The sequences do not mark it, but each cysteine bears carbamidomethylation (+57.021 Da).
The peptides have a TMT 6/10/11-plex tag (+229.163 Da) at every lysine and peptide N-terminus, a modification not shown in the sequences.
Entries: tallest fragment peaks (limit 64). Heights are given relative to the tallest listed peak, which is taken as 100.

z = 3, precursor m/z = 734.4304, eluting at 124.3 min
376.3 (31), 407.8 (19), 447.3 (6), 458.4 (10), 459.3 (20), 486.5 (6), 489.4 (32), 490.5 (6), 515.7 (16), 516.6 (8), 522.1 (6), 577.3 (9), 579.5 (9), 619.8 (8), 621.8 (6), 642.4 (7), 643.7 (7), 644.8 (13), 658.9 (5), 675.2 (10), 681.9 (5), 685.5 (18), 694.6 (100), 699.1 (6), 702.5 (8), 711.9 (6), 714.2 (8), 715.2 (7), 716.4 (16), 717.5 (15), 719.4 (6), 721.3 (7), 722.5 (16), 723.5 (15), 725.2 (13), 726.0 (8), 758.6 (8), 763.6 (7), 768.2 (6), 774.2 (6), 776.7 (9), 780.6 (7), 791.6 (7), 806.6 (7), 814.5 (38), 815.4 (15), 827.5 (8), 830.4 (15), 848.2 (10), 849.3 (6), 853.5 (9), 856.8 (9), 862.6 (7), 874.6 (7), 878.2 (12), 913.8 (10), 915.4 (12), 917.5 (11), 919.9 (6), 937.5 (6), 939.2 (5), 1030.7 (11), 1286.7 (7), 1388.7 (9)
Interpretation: DTTSAVLIQQTPEVIK
Chance of being right: 99%
Mods: only the fixed ones | Precursor mass error: -1.2 ppm | Explained intensity: 51% | Backbone bonds with an ion: 7 of 15 | From protein: Serine/threonine-protein phosphatase 2A regulatory subunit B'' subunit alpha (PPP2R3A, Q06190) | Location: 650-665 | Organism: Homo sapiens | Neutral mass: 2200.269 Da
Matched peaks:
* 376.3 = y1
* 407.8 = y5^2
* 458.4 = y6^2
* 459.3 = b7^2
* 489.4 = y2
* 490.5 = y2+i
* 515.7 = b8^2
* 577.3 = y8-18^2
* 685.5 = b11-18^2
* 694.6 = b11^2
* 717.5 = y4
* 814.5 = y5
* 815.4 = y5+i
* 848.2 = b14-18^2
* 856.8 = b14^2
* 913.8 = b15^2
* 917.5 = b7
* 1030.7 = b8
* 1286.7 = b10

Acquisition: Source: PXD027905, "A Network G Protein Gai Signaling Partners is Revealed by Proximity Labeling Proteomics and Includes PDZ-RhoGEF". Source organism: Homo sapiens. The study used BioID2 proximity labeling in intact cells to find proteins that selectively interact with the GTP-bound (active) form of Gαi1. Biotinylated proteins from cells expressing BioID2-tagged Gαi1 constructs, including a constitutively active mutant, were compared by TMT 10-plex quantitative proteomics. All conditions are multiplexed in one pooled, fractionated sample. For digestion, trypsin was used. Measured on Orbitrap Fusion (CID). Low-resolution MS/MS; allow 0.5 m/z on fragment masses.